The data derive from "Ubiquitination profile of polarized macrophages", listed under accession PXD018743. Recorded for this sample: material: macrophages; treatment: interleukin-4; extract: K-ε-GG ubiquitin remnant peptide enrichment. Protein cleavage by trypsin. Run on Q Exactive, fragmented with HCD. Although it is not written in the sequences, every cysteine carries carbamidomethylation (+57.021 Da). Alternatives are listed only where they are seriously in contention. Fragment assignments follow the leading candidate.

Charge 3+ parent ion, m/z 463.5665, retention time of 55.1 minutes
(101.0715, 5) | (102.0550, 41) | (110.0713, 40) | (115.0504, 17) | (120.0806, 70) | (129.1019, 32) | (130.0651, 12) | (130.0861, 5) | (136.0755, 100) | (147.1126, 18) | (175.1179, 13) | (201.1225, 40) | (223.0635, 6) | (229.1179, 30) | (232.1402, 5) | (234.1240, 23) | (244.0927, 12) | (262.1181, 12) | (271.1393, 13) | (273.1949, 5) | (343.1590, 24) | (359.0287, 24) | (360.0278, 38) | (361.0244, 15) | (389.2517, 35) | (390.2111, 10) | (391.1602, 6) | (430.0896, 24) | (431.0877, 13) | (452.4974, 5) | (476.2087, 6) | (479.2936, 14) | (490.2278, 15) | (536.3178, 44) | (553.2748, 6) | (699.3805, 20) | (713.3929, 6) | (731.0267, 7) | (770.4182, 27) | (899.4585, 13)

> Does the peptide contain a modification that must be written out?
Yes. What should be reported: a diglycine remnant of ubiquitin on K9.

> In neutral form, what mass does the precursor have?
M = (m/z − 1.00728) × 3 = 1387.678 Da.

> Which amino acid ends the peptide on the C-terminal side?
Lysine, written K.

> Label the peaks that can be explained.
102.0550	Imm-E
120.0806	Imm-F
129.1019	y1-H2O
130.0861	y1-NH3
136.0755	Imm-Y
147.1126	y1
201.1225	a2
229.1179	b2
234.1240	int(NF-CO)
244.0927	int(EN)
262.1181	int(NF)
343.1590	b3
389.2517	y2
390.2111	int(FK[GG])
391.1602	int(ENF)
490.2278	b4
536.3178	y3
553.2748	int(YFK[GG])
699.3805	y4
770.4182	y5
899.4585	y6

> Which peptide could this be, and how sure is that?
VENFEAYFK[GG]K
Reliability: 99%

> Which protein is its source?
Receptor-type tyrosine-protein phosphatase eta (Ptprj, Q64455), residues 924 to 933.

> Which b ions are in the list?
b2, b3 and b4.

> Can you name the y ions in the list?
y1, y2, y3, y4, y5 and y6.

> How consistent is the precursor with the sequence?
The expected m/z is 463.5663, making the error +0.3 ppm.